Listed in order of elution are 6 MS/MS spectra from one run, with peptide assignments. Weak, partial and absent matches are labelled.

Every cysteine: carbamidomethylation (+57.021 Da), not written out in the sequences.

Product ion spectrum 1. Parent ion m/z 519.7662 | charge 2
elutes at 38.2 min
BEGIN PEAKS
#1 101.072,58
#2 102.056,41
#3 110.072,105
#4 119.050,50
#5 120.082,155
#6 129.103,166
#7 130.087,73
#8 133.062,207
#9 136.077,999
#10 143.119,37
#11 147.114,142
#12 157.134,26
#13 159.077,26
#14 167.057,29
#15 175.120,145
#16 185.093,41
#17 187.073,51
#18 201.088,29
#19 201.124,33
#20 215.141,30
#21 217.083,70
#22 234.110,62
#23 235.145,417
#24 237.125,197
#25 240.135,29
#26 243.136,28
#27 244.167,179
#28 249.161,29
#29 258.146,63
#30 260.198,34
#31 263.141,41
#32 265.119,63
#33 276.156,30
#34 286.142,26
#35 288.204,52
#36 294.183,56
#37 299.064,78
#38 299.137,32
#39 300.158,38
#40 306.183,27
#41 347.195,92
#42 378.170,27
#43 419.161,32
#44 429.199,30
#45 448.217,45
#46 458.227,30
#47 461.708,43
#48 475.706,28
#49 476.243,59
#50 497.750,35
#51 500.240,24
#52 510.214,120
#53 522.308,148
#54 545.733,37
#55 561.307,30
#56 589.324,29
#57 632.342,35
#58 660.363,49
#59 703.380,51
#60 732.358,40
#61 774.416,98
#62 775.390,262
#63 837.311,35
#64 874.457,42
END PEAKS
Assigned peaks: y1 = 147.114, y2 = 276.156, y3 = 347.195, y4 = 476.243, y5 = 589.324, y6 = 660.363, y7 = 775.390, y8 = 874.457, b2 = 263.141, b3 = 378.170, y1-H2O = 129.103, y1-NH3 = 130.087, y2-H2O = 258.146, y4-H2O = 458.227, a2 = 235.145, int DA-CO = 159.077, int DA = 187.073, int EA = 201.088, int IE-CO = 215.141, int IE = 243.136, int VDA = 286.142, int DAI = 300.158, int DAIE = 429.199, Imm-E = 102.056, Imm-Y = 136.077
Candidate: YVDAIEAEK as its M+1 isotope [99%]
Stretches of unproven order: none

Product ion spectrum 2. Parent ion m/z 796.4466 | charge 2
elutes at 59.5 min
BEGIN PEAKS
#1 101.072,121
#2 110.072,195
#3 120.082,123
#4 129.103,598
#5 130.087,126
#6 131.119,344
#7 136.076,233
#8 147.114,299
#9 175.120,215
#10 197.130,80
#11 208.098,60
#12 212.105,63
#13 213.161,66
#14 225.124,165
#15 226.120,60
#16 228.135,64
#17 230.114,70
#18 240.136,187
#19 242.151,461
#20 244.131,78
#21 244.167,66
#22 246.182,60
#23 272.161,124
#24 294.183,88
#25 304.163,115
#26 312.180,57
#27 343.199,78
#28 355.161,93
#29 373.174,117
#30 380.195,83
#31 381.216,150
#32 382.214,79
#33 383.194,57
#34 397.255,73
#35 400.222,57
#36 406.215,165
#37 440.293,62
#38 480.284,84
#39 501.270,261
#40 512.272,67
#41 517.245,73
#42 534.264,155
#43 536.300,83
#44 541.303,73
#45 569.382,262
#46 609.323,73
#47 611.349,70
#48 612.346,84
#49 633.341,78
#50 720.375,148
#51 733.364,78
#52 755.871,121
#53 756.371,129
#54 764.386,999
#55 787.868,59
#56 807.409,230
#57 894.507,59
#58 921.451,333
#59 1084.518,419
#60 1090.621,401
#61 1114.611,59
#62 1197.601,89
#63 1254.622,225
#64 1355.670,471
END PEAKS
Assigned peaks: y1 = 147.114, y2 = 294.183, y3 = 381.216, y4 = 480.284, y10 = 1090.621, b2 = 244.131, b3 = 373.174, b4 = 501.270, y1-H2O = 129.103, y1-NH3 = 130.087, b2-H2O = 226.120, b3-H2O = 355.161, Imm-F = 120.082
Candidate: KDEKPVVSEVVSFK as its M+1 isotope [99%]
Stretches of unproven order: K1-D2, P5-V10

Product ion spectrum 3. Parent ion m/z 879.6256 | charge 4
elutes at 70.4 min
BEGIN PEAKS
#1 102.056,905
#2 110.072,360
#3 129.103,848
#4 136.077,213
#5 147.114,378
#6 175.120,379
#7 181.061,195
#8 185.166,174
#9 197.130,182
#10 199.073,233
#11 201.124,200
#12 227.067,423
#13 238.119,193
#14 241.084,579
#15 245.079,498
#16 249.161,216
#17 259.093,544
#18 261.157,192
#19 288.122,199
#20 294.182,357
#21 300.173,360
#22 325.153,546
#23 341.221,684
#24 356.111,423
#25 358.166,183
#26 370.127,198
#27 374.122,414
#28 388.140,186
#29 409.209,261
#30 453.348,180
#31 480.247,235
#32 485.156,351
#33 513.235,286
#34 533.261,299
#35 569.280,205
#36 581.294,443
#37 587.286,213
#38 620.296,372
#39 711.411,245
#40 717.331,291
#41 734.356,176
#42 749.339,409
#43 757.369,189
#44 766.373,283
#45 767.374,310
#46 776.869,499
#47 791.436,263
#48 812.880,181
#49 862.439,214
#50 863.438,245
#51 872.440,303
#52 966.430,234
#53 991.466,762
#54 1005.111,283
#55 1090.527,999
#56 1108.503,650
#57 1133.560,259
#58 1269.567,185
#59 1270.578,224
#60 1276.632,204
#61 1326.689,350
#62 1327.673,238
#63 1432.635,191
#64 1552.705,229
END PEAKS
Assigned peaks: y4 = 513.235, y13++ = 776.869, b2 = 245.079, b3 = 374.122, y3-H2O = 358.166, y8-H2O = 966.430, b2-H2O = 227.067, b3-H2O = 356.111, b4-H2O = 485.156, a1 = 102.056, int EEE-H2O = 370.127, int EEE = 388.140, Imm-H = 110.072
Candidate: EDEEVEEEKEEEEEEAPVEDKENVEHDEL as its M+1 isotope [60%]

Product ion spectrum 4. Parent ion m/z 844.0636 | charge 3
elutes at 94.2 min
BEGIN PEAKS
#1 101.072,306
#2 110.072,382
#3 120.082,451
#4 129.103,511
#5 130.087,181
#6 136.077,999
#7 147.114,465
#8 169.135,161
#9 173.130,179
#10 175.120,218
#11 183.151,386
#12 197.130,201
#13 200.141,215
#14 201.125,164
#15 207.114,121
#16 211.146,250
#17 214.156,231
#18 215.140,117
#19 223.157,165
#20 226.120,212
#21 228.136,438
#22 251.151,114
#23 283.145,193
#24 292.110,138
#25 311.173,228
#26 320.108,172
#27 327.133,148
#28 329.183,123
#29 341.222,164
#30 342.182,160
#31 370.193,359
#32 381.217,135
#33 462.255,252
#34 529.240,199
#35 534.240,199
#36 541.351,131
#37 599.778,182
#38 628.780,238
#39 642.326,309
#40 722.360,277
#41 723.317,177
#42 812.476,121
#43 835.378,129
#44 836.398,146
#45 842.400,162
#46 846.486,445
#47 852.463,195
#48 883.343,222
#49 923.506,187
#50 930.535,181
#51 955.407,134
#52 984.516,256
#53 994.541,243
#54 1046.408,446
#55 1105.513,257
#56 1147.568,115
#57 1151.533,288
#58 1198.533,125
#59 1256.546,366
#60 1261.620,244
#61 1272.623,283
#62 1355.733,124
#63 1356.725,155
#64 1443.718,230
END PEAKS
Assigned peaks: y1 = 147.114, y6 = 723.317, y7 = 883.343, y8 = 1046.408, y10 = 1256.546, y10++ = 628.780, b4 = 529.240, b5 = 642.326, b6++ = 370.193, b7 = 852.463, b8 = 923.506, b8++ = 462.255, b9 = 994.541, b11 = 1272.623, y1-H2O = 129.103, y1-NH3 = 130.087, b6-NH3 = 722.360, a1 = 101.072, int PIYC = 534.240, Imm-Y = 136.077
Candidate: QREDLPIAAYDPIYCSNQSCK as its M+2 isotope [99%]
Stretches of unproven order: Q1-D4, Y10-D11, P12-I13, S16-C20

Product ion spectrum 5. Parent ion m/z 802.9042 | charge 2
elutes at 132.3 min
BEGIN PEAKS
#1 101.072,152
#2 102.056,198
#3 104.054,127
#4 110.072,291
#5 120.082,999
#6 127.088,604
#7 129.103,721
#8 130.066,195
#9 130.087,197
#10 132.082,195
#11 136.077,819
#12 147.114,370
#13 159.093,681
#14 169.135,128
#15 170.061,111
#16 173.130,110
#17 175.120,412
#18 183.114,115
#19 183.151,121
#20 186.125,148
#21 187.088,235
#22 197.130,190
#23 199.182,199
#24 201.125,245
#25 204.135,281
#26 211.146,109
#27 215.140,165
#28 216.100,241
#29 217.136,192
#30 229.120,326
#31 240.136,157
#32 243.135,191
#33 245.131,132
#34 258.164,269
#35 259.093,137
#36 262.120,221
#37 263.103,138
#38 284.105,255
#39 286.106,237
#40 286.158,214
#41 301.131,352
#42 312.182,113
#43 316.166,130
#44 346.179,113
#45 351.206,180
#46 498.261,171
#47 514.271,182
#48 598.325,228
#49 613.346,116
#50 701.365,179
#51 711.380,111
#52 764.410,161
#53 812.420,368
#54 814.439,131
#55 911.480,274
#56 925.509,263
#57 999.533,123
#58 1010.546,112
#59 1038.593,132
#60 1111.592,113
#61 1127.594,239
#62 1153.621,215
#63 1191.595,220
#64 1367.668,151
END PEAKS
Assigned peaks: y1 = 175.120, y2 = 312.182, y3 = 498.261, y5 = 711.380, y6 = 812.420, y7 = 925.509, y8 = 1038.593, y9 = 1153.621, y11++ = 701.365, b3-H2O = 286.106, Imm-H = 110.072, Imm-F = 120.082, Imm-W = 159.093
Candidate: DSTFDLITNVWHR as its M+1 isotope [99%]
Stretches of unproven order: D1-S2, T3-F4, N9-V10

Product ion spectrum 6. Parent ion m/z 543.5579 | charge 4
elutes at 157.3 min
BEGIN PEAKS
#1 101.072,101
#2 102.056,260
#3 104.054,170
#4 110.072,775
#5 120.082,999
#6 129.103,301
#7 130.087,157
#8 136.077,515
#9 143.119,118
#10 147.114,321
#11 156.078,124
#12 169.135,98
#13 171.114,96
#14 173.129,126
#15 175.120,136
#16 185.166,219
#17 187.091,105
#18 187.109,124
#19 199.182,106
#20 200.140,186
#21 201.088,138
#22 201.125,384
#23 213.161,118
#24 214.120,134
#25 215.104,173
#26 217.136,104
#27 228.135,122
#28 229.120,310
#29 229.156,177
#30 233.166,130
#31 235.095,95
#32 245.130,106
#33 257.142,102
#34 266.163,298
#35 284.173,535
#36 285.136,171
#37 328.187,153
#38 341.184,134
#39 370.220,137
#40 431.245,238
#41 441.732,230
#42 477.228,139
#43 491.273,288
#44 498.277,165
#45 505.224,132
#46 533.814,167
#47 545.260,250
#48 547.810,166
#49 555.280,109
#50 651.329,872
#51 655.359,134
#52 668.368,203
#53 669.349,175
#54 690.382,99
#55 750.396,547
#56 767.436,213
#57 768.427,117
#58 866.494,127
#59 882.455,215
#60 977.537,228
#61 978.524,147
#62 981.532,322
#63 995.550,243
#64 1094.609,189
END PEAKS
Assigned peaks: y1 = 147.114, y2 = 284.173, y3 = 431.245, y5 = 651.329, y6 = 750.396, y8 = 977.537, b7 = 767.436, b8 = 866.494, b9 = 981.532, b9++ = 491.273, b10 = 1094.609, b10++ = 547.810, y1-H2O = 129.103, y1-NH3 = 130.087, y2-H2O = 266.163, y17-H2O++ = 978.524, a2 = 169.135, int LV-CO = 185.166, int VD-CO = 187.109, int NI-CO = 200.140, int DL-CO = 201.125, int LV = 213.161, int VN = 214.120, int VD = 215.104, int NI = 228.135, int DL = 229.120, int FH-CO = 257.142, int FH = 285.136, int VDL = 328.187, int PDK = 341.184, int GYFH = 505.224, int PDKVD = 555.280, int PDKVDL = 668.368, Imm-H = 110.072, Imm-F = 120.082, Imm-Y = 136.077
Candidate: VPDKVDLVDLVNIVGYFHK as its M+1 isotope [98%]
Stretches of unproven order: V1-L7, N12-I13, G15-Y16

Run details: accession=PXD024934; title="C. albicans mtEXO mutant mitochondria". The material is from Candida albicans. Recorded for this sample: material: isolated mitochondria; extract: FASP trypsin digest. Cleaved with trypsin. Recorded with HCD fragmentation (instrument: LTQ Orbitrap Elite).